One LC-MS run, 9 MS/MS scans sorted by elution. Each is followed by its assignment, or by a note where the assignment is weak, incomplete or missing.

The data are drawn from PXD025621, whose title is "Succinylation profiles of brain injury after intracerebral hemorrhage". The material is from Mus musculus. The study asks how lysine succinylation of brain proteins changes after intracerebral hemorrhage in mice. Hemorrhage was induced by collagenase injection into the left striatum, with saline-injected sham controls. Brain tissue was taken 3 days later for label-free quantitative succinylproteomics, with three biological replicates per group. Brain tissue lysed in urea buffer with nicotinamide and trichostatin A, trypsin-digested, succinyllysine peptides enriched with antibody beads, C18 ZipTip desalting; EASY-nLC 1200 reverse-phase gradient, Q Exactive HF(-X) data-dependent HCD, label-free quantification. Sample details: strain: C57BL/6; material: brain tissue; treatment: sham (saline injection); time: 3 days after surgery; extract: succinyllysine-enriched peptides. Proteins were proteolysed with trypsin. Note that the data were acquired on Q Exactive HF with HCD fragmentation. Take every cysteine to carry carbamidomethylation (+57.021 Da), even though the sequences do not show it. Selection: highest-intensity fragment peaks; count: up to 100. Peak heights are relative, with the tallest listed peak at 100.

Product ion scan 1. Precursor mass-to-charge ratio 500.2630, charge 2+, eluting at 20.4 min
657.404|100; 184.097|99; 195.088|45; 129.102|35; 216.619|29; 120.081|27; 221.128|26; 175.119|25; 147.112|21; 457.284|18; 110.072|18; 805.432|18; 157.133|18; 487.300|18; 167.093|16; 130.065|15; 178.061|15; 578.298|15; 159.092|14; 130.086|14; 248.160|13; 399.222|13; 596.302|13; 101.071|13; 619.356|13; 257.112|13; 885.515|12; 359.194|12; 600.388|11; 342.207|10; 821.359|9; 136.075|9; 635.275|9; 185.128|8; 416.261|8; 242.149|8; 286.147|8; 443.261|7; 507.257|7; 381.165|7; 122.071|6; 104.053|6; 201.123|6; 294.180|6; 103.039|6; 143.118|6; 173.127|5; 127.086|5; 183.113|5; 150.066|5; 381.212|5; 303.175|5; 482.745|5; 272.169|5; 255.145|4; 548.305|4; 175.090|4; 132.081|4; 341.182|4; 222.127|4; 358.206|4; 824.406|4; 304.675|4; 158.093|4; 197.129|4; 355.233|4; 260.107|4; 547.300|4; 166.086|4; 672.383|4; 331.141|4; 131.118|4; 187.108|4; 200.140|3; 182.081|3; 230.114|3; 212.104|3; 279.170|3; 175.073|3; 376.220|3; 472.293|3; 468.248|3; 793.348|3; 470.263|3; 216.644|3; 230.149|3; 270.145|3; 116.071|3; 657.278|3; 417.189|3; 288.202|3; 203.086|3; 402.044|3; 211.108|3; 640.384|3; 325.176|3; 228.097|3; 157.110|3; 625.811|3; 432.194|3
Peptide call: GHWFLSPR
Match confidence: favoured
Lower-ranked matches: none found
Ions assigned:
ion	m/z
immonium H	110.072
immonium F	120.081
y1-H2O	157.110
y1-NH3	158.093
immonium W	159.092
a2	167.093
y1	175.119
b2	195.088
y2-NH3	255.145
y2	272.169
b3	381.165
y4	472.293
y5	619.356
y6	805.432

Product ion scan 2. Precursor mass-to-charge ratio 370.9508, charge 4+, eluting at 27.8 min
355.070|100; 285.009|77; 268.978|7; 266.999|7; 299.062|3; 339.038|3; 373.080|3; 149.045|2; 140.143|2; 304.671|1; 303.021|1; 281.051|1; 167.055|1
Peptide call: unidentified

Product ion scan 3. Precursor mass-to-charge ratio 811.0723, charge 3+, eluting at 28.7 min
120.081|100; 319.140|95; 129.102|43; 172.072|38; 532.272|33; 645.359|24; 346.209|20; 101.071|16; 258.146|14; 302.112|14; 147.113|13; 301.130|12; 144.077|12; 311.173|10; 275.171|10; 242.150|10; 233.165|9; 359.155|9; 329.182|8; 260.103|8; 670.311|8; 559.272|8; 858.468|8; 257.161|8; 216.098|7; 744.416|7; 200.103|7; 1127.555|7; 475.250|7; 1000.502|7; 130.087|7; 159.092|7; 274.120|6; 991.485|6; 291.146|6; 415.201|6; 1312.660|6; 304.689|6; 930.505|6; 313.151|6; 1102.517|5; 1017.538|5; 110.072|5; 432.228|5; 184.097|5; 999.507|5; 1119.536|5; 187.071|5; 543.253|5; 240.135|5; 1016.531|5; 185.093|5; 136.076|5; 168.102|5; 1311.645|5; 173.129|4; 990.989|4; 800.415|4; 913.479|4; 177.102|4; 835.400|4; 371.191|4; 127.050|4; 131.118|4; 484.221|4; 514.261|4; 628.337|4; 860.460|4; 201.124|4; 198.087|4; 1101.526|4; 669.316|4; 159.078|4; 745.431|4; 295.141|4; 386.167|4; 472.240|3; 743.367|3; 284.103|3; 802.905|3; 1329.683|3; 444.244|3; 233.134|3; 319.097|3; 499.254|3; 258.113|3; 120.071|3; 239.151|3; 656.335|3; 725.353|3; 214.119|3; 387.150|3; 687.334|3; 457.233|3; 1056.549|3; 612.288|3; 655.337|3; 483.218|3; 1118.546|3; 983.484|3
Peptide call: no confident match

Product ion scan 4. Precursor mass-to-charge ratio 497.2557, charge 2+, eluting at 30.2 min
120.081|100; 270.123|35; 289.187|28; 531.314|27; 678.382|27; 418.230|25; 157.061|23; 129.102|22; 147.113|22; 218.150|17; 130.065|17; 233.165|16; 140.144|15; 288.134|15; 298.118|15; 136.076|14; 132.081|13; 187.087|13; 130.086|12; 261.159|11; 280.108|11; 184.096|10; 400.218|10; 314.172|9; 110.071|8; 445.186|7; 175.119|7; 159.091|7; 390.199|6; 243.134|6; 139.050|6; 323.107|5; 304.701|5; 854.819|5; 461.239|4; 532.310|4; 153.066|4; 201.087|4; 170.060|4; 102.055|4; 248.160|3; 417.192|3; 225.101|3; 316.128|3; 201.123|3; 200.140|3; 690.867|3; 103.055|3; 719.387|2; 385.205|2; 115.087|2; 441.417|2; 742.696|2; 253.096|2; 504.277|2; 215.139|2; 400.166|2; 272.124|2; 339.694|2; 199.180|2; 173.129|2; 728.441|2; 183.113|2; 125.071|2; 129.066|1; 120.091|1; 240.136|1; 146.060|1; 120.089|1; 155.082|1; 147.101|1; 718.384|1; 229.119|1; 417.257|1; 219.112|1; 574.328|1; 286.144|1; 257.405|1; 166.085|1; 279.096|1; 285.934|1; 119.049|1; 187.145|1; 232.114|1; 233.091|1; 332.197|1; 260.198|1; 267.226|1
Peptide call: EWFLEAAK
Match confidence: probable
Lower-ranked matches: none found
PTMs: none
Precursor error: +0.1 ppm
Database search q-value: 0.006
Ions assigned:
ion	m/z
a1	102.055
immonium F	120.081
y1-H2O	129.102
y1-NH3	130.086
y1	147.113
immonium W	159.091
y2-H2O	200.140
internal-EA	201.087
y2-NH3	201.123
internal-LE-CO	215.139
y2	218.150
internal-FL-CO	233.165
internal-LE	243.134
internal-FL	261.159
internal-EAA	272.124
a2	288.134
y3	289.187
b2-H2O	298.118
internal-LEA	314.172
b2	316.128
y6++	339.694
internal-LEAA	385.205
internal-FLE	390.199
y4-H2O	400.218
y4	418.230
b3-H2O	445.186
internal-FLEA	461.239
y5	531.314
y6	678.382

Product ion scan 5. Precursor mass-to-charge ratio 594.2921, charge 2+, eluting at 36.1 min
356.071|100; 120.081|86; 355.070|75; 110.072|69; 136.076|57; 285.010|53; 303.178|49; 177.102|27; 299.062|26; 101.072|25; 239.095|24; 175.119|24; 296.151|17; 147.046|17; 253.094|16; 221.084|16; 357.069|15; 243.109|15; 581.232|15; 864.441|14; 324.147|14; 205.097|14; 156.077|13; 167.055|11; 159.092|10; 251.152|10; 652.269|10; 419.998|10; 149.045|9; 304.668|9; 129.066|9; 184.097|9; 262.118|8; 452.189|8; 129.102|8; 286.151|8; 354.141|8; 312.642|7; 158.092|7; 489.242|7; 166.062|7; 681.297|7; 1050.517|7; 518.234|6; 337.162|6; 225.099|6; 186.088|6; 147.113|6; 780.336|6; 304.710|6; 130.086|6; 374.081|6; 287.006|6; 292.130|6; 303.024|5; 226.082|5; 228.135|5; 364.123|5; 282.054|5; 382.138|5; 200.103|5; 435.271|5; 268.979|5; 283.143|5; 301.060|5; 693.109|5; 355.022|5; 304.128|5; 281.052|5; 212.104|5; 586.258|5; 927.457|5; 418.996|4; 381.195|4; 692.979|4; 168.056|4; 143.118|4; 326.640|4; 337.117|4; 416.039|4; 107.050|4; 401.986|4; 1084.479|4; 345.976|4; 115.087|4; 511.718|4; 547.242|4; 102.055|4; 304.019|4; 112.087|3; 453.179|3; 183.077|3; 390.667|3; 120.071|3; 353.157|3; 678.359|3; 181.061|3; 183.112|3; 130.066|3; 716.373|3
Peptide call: HWWQDLFR
Match confidence: favoured
Lower-ranked matches: none found
Ions assigned:
ion	m/z
immonium Q	101.072
immonium H	110.072
immonium R-NH3	112.087
immonium F	120.081
y1-NH3	158.092
immonium W	159.092
y1	175.119
a2	296.151
b2	324.147
y3	435.271
y5	678.359
y6	864.441
y7	1050.517

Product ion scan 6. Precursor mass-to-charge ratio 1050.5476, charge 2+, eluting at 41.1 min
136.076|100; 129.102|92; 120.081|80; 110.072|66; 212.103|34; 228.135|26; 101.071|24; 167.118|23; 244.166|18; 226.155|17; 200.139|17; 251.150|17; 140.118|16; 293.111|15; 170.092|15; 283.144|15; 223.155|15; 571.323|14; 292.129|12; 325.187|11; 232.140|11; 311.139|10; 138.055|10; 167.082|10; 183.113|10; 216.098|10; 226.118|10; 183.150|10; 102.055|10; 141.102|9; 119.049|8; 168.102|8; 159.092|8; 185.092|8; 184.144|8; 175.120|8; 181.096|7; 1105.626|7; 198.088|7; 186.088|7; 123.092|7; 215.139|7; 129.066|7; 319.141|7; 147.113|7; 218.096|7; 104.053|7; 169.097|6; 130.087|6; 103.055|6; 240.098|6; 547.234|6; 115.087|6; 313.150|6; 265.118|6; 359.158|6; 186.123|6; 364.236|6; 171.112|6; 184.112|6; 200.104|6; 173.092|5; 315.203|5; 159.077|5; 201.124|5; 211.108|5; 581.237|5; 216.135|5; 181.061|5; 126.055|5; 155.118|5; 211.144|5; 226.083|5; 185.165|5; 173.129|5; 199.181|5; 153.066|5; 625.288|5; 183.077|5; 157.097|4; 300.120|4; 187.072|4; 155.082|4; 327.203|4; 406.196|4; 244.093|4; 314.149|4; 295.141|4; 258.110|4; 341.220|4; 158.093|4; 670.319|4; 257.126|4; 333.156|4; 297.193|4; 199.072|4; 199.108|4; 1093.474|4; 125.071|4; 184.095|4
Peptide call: none found

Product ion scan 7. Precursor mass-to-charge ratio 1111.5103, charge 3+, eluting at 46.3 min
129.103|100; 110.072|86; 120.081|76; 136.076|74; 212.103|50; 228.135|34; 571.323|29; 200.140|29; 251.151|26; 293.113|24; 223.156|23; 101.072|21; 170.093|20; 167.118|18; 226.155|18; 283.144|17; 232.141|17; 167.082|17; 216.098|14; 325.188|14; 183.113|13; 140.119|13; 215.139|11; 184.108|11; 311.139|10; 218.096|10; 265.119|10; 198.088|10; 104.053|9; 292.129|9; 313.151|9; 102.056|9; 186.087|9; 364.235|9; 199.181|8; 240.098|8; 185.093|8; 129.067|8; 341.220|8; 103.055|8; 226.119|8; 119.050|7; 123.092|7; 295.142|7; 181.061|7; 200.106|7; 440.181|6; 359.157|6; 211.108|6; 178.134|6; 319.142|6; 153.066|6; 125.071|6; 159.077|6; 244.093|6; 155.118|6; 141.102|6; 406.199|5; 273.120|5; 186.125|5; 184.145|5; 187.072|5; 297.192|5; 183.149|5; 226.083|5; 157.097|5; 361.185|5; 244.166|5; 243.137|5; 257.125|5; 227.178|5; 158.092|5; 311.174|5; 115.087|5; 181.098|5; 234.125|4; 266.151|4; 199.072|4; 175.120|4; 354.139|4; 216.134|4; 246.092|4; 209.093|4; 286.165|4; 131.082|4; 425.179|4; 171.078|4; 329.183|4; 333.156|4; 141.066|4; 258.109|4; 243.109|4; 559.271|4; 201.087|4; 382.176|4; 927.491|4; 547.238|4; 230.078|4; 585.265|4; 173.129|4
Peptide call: none found

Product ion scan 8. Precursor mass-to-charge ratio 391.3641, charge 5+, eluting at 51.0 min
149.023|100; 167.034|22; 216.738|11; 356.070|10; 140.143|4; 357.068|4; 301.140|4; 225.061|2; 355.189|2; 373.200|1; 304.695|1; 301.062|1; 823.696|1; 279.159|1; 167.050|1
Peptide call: not identified

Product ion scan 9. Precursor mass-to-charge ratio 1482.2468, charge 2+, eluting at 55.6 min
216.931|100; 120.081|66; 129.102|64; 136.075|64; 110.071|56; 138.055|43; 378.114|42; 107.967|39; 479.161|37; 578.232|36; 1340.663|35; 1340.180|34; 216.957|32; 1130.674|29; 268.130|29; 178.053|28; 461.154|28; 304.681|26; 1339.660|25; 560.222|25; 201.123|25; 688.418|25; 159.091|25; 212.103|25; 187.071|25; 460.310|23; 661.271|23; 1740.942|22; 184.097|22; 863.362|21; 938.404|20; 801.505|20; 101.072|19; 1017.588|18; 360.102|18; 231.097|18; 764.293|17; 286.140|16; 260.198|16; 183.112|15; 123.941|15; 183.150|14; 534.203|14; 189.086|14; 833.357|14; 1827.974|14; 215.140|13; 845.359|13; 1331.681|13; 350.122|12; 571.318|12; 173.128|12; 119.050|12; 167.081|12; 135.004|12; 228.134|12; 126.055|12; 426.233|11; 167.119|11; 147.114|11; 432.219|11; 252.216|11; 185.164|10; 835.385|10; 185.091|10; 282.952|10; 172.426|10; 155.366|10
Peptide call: none found